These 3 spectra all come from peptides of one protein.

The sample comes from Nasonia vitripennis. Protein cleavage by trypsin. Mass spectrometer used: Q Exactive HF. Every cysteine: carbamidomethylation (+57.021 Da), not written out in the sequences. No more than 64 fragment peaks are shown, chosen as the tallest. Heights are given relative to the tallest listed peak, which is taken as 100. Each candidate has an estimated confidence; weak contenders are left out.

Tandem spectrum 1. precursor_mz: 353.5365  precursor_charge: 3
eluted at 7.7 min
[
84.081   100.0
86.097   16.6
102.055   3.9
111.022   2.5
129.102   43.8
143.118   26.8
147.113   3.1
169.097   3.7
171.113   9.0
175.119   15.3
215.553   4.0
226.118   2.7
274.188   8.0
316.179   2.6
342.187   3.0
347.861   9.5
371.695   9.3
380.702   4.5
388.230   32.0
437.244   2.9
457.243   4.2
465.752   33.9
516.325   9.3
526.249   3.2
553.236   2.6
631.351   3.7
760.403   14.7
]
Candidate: KGLEDKNVR
Reliability: confident
What each peak is: imm(K-NH3) at 84.08, imm(L/I) at 86.10, imm(E) at 102.06, internal GL-CO at 143.12, b2-NH3 at 169.10, internal GL at 171.11, y1 at 175.12, y2 at 274.19, y5++ at 316.18, precursor-NH3+++ at 347.86, y6-H2O++ at 371.70, y6++ at 380.70, y3 at 388.23, y7++ at 437.24, y8-NH3++ at 457.24, y8++ at 465.75, y4 at 516.33, b5-NH3 at 526.25, y5 at 631.35

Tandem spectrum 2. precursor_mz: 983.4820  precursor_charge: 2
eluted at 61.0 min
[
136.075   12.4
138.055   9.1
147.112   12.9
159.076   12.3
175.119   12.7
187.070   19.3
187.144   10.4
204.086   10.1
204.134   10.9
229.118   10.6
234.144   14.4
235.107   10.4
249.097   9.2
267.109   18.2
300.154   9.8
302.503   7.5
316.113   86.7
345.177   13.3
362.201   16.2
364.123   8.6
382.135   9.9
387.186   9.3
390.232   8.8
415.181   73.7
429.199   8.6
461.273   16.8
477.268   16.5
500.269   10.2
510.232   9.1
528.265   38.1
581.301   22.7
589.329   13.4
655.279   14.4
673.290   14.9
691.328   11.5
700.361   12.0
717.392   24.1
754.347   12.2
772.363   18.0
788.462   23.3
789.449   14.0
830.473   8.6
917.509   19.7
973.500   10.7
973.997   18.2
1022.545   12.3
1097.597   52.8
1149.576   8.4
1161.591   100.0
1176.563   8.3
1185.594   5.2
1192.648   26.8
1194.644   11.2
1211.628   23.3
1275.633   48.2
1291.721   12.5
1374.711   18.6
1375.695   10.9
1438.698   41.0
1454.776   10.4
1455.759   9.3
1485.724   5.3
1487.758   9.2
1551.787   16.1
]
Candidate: DAEVLYNPM(+15.99)SIQQVQSK
Reliability: confident
What each peak is: imm(Y) at 136.08, y1 at 147.11, a2 at 159.08, b2 at 187.07, internal EV at 229.12, y2 at 234.14, internal AEV at 300.15, b3 at 316.11, y3-NH3 at 345.18, y3 at 362.20, a4 at 387.19, b4 at 415.18, y4 at 461.27, a5 at 500.27, b5 at 528.27, y10++ at 581.30, y5 at 589.33, b6 at 691.33, y6-NH3 at 700.36, y6 at 717.39, y7 at 830.47, y8 at 917.51, y10-CH4SO at 1097.60, y10 at 1161.59, y11-CH4SO at 1211.63, y11 at 1275.63, y12 at 1438.70, y13 at 1551.79

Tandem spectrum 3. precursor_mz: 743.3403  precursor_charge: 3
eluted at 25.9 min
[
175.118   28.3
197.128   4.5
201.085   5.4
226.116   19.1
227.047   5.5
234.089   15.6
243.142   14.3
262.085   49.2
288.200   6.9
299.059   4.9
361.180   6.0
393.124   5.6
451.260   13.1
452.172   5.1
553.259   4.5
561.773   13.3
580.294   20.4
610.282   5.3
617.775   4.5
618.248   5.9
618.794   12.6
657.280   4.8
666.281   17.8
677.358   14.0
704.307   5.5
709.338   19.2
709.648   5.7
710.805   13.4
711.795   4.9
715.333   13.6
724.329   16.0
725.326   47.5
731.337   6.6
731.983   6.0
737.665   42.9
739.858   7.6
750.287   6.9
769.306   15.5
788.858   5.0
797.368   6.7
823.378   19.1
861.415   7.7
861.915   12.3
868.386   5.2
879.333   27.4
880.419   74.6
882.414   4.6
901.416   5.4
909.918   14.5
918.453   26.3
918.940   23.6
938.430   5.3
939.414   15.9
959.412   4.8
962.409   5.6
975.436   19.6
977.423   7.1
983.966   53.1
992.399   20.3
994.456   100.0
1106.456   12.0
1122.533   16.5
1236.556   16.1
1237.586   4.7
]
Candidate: TCMNKDEINKNGNEEYIR
Reliability: confident
What each peak is: y1 at 175.12, a2 at 234.09, internal NK at 243.14, b2 at 262.09, y2 at 288.20, b3 at 393.12, y3 at 451.26, y9-NH3++ at 553.26, y9++ at 561.77, y4 at 580.29, y10-NH3++ at 610.28, b10++ at 617.78, b5-NH3 at 618.25, y10++ at 618.79, b11-NH3++ at 666.28, y5 at 709.34, y17+++ at 709.65, y12-NH3++ at 731.34, precursor-NH3+++ at 737.67, y12++ at 739.86, b6 at 750.29, y13-NH3++ at 788.86, y13++ at 797.37, y6 at 823.38, y14++ at 861.42, y14++ isotope at 861.92, b7 at 879.33, y7 at 880.42, y15-NH3++ at 909.92, y15++ at 918.45, b16-NH3++ at 962.41, y16-NH3++ at 975.44, y8-NH3 at 977.42, y16++ at 983.97, b8 at 992.40, y8 at 994.46, b9 at 1106.46, y9 at 1122.53

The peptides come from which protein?
Uncharacterized protein (100114362, A0A7M7H0Y5).

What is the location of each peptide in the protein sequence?
TCMNKDEINKNGNEEYIR (131-148), KGLEDKNVR (221-229), DAEVLYNPMSIQQVQSK (275-291).

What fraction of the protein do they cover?
The peptides include 44 of the 723 residues of the protein (6%).